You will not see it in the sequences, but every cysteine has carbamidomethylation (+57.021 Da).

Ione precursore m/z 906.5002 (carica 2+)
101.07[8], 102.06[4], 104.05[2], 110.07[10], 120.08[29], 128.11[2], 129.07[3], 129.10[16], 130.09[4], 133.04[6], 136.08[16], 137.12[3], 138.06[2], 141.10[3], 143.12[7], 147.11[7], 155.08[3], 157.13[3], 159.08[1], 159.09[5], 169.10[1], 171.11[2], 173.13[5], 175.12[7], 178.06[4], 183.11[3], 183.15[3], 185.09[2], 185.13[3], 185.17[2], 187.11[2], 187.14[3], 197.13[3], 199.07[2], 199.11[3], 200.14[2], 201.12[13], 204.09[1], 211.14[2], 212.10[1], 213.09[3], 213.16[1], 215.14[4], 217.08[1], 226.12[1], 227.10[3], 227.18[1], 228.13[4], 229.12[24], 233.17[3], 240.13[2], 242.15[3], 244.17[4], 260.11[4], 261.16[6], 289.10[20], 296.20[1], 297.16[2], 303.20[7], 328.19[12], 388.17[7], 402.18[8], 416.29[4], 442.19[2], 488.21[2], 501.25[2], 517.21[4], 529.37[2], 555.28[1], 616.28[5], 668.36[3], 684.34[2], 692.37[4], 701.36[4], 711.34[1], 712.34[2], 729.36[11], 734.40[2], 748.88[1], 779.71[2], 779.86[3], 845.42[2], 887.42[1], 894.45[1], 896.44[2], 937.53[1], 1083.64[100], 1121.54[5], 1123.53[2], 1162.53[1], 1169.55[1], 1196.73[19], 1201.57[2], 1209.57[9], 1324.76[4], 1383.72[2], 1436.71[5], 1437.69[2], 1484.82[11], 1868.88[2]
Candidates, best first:
1. DLVCQLPSEQLLLGVK	firm, 99%
PTMs: only the fixed ones
Formula: C80H138N20O25S
Theoretical neutral mass: 1810.9863 Da
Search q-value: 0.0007
Protein: URB1 ribosome biosis homolog (URB1, A0A8V0Y8Q5)
Observed mass: 1810.986 Da
Residues the ladder does not order: D1-L2, P7-L11, G14-V15
Fragment annotation: 147.11 (y1), 303.20 (y3), 416.29 (y4), 529.37 (y5), 1083.64 (y10), 1196.73 (y11), 1484.82 (y13), 229.12 (b2), 328.19 (b3), 488.21 (b4), 616.28 (b5), 729.36 (b6), 129.10 (y1-H2O), 130.09 (y1-NH3), 734.40 (y13-NH3++), 711.34 (b6-H2O), 712.34 (b6-NH3), 201.12 (a2), 143.12 (internal LG-CO), 171.11 (internal LG), 183.15 (internal LP-CO), 185.09 (internal PS), 185.17 (internal LV-CO), 199.07 (internal SE-H2O), 211.14 (internal LP), 213.16 (internal LV), 217.08 (internal SE), 227.18 (internal LL), 242.15 (internal QL), 260.11 (internal VC), 289.10 (internal CQ), 388.17 (internal VCQ), 402.18 (internal CQL), 442.19 (internal PSEQ), 501.25 (internal LVCQ), 555.28 (internal PSEQL), 101.07 (immonium Q), 102.06 (immonium E), 133.04 (immonium C(cam))

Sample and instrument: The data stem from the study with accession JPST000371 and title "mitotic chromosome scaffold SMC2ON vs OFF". The analysed material came from Gallus gallus. enzyme=trypsin. The experiment used LTQ Orbitrap Velos as its mass spectrometer.